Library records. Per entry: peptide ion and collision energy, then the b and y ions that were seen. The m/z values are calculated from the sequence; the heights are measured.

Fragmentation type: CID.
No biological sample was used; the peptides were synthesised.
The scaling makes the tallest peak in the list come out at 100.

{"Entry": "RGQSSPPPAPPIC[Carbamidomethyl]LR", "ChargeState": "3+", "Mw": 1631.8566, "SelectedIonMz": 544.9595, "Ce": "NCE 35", "mass_to_charge": [307.156,355.683,378.215,404.209,439.728,462.260,488.254,510.787,516.253,536.780,559.313,561.318,658.370,710.358,755.423,826.460,878.448,923.513], "relInt": [3,5,100,4,26,2,8,3,16,4,20,3,6,2,19,1,31,4], "annotation": ["b6++","b7++","y6++","b8++","b9++","y8++","b10++","y9++","b5+","b11++","y10++","y4+","y5+","b7+","y6+","y7+","b9+","y8+"]}

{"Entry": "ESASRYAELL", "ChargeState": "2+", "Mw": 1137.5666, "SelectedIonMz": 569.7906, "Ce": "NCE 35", "mass_to_charge": [217.082,245.186,288.119,374.229,375.151,426.235,445.266,447.701,461.753,504.243,505.269,531.252,608.329,694.315,764.430,765.353,851.462,894.395,922.499,1007.479,1009.531], "relInt": [1,26,4,13,3,1,4,12,2,100,24,4,4,3,3,19,8,40,5,13,1], "annotation": ["b2+","y2+","b3+","y3+","b4+","y7++","y4+","b8++","y8++","b9++","y9++","b5+","y5+","b6+","y6+","b7+","y7+","b8+","y8+","b9+","y9+"]}

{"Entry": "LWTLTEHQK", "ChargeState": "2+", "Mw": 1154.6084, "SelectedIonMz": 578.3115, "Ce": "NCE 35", "mass_to_charge": [275.171,300.171,401.218,412.230,428.730,505.259,514.302,521.769,541.273,615.350,642.321,744.393,755.405,856.452,881.452,1009.510,1042.532], "relInt": [4,23,9,8,9,5,7,23,9,1,28,2,25,100,10,6,1], "annotation": ["y2+","b2+","b3+","y3+","y7++","b8++","b4+","y8++","y4+","b5+","y5+","b6+","y6+","y7+","b7+","b8+","y8+"]}

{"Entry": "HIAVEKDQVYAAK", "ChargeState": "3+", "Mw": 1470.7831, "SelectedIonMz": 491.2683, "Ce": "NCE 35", "mass_to_charge": [147.113,218.150,251.150,289.187,322.187,397.214,421.256,452.250,461.243,510.777,526.275,550.298,551.319,575.809,592.309,611.327,627.828,663.346,667.869,678.393,679.377,794.404,922.499,1051.542], "relInt": [2,3,31,4,3,15,9,14,8,3,7,15,16,14,3,100,6,12,50,5,12,19,4,2], "annotation": ["y1+","y2+","b2+","y3+","b3+","b7++","b4+","y4+","b8++","b9++","y9++","b5+","y5+","y10++","b10++","y11++","b11++","b12++","y12++","b6+","y6+","y7+","y8+","y9+"]}

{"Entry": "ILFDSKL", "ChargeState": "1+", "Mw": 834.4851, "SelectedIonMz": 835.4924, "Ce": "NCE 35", "mass_to_charge": [260.197,347.229,374.244,462.256,489.271,576.303,609.324,704.398,722.408], "relInt": [7,35,9,24,38,70,61,100,30], "annotation": ["y2+","y3+","b3+","y4+","b4+","b5+","y5+","b6+","y6+"]}

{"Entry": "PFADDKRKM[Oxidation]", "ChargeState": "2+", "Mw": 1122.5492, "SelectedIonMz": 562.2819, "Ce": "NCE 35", "mass_to_charge": [166.053,245.128,294.148,316.166,415.711,431.193,440.221,450.249,479.759,513.755,546.219,578.344,674.314,693.371,808.398,830.416,879.435,958.510,1026.504], "relInt": [2,9,5,5,3,31,40,11,100,29,43,37,2,29,15,3,26,2,2], "annotation": ["y1+","b2+","y2+","b3+","b7++","b4+","y7++","y3+","b8++","y8++","b5+","y4+","b6+","y5+","y6+","b7+","y7+","b8+","y8+"]}

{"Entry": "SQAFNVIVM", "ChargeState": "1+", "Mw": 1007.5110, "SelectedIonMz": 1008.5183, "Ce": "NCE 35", "mass_to_charge": [362.211,548.246,575.322,647.315,722.391,760.399,793.428,859.467], "relInt": [1,5,2,49,2,69,4,100], "annotation": ["y3+","b5+","y5+","b6+","y6+","b7+","y7+","b8+"]}

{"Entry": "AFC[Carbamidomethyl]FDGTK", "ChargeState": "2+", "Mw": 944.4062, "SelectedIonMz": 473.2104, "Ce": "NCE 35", "mass_to_charge": [219.113,305.182,364.158,379.143,420.209,437.692,567.277,641.239,727.308], "relInt": [23,5,22,17,3,15,28,2,100], "annotation": ["b2+","y3+","y6++","b3+","y4+","y7++","y5+","b5+","y6+"]}

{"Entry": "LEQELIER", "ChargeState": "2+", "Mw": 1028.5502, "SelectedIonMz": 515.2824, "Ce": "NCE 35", "mass_to_charge": [175.119,243.134,265.668,304.162,330.190,371.193,394.219,417.246,458.740,500.235,530.330,613.319,659.372,726.403,787.431,855.446,916.473], "relInt": [10,46,3,38,2,18,32,39,9,24,27,14,34,13,100,7,4], "annotation": ["y1+","b2+","y4++","y2+","y5++","b3+","y6++","y3+","y7++","b4+","y4+","b5+","y5+","b6+","y6+","b7+","y7+"]}

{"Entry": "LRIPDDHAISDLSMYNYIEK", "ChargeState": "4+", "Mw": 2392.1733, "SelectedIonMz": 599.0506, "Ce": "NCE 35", "mass_to_charge": [240.668,270.192,276.155,283.152,298.182,333.676,344.526,355.695,373.537,383.277,389.239,411.879,415.208,424.225,449.574,459.743,478.584,480.728,516.285,522.264,524.244,552.303,559.801,561.940,576.619,580.786,614.633,617.315,638.300,666.346,668.988,670.975,673.857,681.816,706.682,708.670,710.383,717.373,738.358,749.697,760.704,773.877,782.893,829.409,842.406,847.442,864.425,899.919,918.479,921.446,957.433,960.450,1002.978,1047.482], "relInt": [1,2,5,2,1,2,1,2,2,3,5,1,16,3,3,3,23,45,22,6,27,12,5,7,9,37,3,23,1,32,8,2,65,4,9,100,4,100,3,17,8,22,64,64,3,2,5,1,1,2,1,13,4,3], "annotation": ["b4++","b2+","y2+","b7+++","b5++","y5++","b9+++","b6++","b10+++","b3+","y3+","b11+++","y6++","b7++","b12+++","b8++","b13+++","y7++","b9++","b14+++","y8++","y4+","b10++","y14+++","b15+++","y9++","b16+++","b11++","y10++","y5+","b17+++","y17+++","b12++","y11++","b18+++","y18+++","b6+","b13++","y12++","b19+++","y19+++","y13++","b14++","y6+","y14++","b7+","b15++","y15++","b8+","b16++","y16++","y7+","b17++","y8+"]}